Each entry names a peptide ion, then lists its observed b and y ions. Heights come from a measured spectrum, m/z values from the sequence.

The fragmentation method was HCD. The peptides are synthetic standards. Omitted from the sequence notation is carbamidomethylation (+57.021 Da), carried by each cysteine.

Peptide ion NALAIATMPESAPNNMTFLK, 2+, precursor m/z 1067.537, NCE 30
147.11 4 y1
186.09 21 b2
260.20 4 y2
299.17 68 b3
370.21 89 b4
407.27 6 y3
483.29 25 b5
508.31 8 y4
554.33 11 b6
639.35 5 y5
674.83 2 y12^2
753.40 5 y6
786.42 4 b8
867.44 2 y7
964.49 58 y8
1035.53 12 y9
1122.56 13 y10
1251.60 3 y11
1348.66 100 y12
1479.70 15 y13
1580.74 12 y14
1651.78 10 y15
1764.87 2 y16

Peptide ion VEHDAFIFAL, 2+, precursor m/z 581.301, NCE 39
132.10 50 y1
203.14 42 y2
350.21 2 y3
366.18 15 b3
481.20 21 b4
552.24 53 b5
699.31 100 b6
812.39 42 b7
959.46 6 b8

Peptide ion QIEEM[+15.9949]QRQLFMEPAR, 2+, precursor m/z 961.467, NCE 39
175.12 67 y1
242.15 19 b2
343.21 100 y3
472.25 5 y4
500.24 5 b4
1275.66 42 y10

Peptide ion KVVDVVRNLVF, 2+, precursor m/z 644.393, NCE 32
166.09 12 y1
228.17 13 b2
265.15 5 y2
327.24 8 b3
398.76 1 b7^2
442.27 7 b4
455.78 10 b8^2
512.32 35 b9^2
541.33 4 b5
561.85 20 b10^2
640.40 2 b6
648.38 9 y5
747.45 17 y6
846.52 28 y7
910.55 4 b8
961.55 45 y8
1023.63 11 b9
1060.61 100 y9
1122.70 4 b10
1159.68 34 y10

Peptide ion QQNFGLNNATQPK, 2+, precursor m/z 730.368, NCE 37
147.11 19 y1
244.17 100 y2
257.12 15 b2
371.17 6 b3
372.22 8 y3
473.27 13 y4
518.24 4 b4
544.31 11 y5
658.35 12 y6
772.39 24 y7
885.48 10 y8
942.50 38 y9
1089.57 10 y10
1203.61 9 y11

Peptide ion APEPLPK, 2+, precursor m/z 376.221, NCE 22
147.11 1 y1
169.10 7 b2
227.65 1 y4^2
244.17 10 y2
298.14 4 b3
340.70 100 y6^2
357.25 1 y3
395.19 1 b4
454.30 19 y4
508.28 2 b5
583.34 13 y5
605.33 1 b6
680.40 13 y6